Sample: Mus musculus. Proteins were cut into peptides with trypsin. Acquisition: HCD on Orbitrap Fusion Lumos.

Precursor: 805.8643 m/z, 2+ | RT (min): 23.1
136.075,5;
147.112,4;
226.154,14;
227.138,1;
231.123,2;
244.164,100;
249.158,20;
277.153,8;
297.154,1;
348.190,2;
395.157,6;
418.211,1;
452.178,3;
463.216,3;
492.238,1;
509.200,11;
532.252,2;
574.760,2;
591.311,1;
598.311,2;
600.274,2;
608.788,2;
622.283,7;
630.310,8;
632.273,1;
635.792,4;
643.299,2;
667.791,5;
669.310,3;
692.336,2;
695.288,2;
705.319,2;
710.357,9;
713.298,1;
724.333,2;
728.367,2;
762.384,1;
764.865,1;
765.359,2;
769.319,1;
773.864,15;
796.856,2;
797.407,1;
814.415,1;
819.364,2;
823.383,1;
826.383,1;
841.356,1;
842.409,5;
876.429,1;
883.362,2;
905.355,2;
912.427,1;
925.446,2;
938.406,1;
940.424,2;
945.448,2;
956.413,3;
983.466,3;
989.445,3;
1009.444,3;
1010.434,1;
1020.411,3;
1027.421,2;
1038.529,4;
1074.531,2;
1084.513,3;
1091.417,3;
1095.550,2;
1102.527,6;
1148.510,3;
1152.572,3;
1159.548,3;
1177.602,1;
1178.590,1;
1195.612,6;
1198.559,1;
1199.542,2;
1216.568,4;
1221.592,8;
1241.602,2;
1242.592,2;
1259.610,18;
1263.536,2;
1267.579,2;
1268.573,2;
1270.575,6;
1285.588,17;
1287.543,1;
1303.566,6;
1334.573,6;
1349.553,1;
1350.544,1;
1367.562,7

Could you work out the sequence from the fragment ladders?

The uncharged mass of the precursor at m/z 805.8643 (2+) is 1609.714 Da.

y series, read from the C-terminus, starting from water plus a proton (19.018):
y1 147.112: +128.094 = K
y2 244.164: +97.052 = P
y3 395.157: +150.993 = C(+47.98)
y4 452.178: +57.021 = G
y5 509.200: +57.022 = G
y6 622.283: +113.083 = L/I
y7 769.319: +147.036 = M(+15.99)
y8 883.362: +114.043 = N
y9 1020.411: +137.049 = H
y10 1148.510: +128.099 = K
y11 1263.536: +115.026 = D
y12 1334.573: +71.037 = A
From the last y ion to the whole peptide (MH+): 276.15 = possibly L/I + Y (order not shown)

From the N-terminus, the b series, with one proton (1.007) as its origin:
b2 277.153: +276.146 = possibly L/I + Y (order not shown)
b3 348.190: +71.037 = A
b4 463.216: +115.026 = D
b5 591.311: +128.095 = K
b6 728.367: +137.056 = H
b7 842.409: +114.042 = N
b8 989.445: +147.036 = M(+15.99)
b9 1102.527: +113.082 = L/I
b10 1159.548: +57.021 = G
b11 1216.568: +57.020 = G
b12 1367.562: +150.994 = C(+47.98)
From: last b ion; to: whole peptide (MH+ - H2O); difference: 225.15 = possibly K + P (order not shown)

These singly charged ions give only part of the sequence: [276.146 Da]ADKHNM[Oxidation]LGGC[Trioxidation]PK. Any L could be I.

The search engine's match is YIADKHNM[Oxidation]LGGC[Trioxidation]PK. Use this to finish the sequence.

276.146 = YI (calculated 276.147)
Whole peptide: calculated 1609.723 Da, measured 1609.714.

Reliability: 0.90
Annotated peaks: y2 = 244.164 | a2 = 249.158 | parent-CH4SO²⁺ = 773.864 | y2-H2O = 226.154 | y5 = 509.200 | b6-H2O = 710.357 | b2 = 277.153 | b12 = 1367.562 | y6 = 622.283 | y12 = 1334.573 | y3 = 395.157 | b12-CH4SO = 1303.566 | b9 = 1102.527 | y12-CH4SO = 1270.575 | Y immonium = 136.075 | y12²⁺ = 667.791 | b7 = 842.409 | y12-CH4SO²⁺ = 635.792 | b9-CH4SO = 1038.529 | b11 = 1216.568 | y1 = 147.112 | b8 = 989.445 | b11-CH4SO = 1152.572 | b9-H2O = 1084.513 | y9 = 1020.411 | y4 = 452.178 | y10 = 1148.510 | b4 = 463.216 | b10 = 1159.548 | b11-NH3 = 1199.542 | b10-CH4SO = 1095.550 | b8-CH4SO = 925.446 | y13-CH4SO²⁺ = 692.336 | y8 = 883.362 | a9 = 1074.531 | b11-NH3²⁺ = 600.274 | y7-CH4SO = 705.319 | b11²⁺ = 608.788 | b3 = 348.190 | parent-H2O²⁺ = 796.856 | y13²⁺ = 724.333 | y10²⁺ = 574.760 | y8-CH4SO = 819.364 | b6 = 728.367 | y11 = 1263.536 | b12-NH3 = 1350.544 | y7 = 769.319 | y11²⁺ = 632.273 | a7 = 814.415 | y2-NH3 = 227.138 | b5 = 591.311 | b12-H2O = 1349.553 | b11-H2O = 1198.559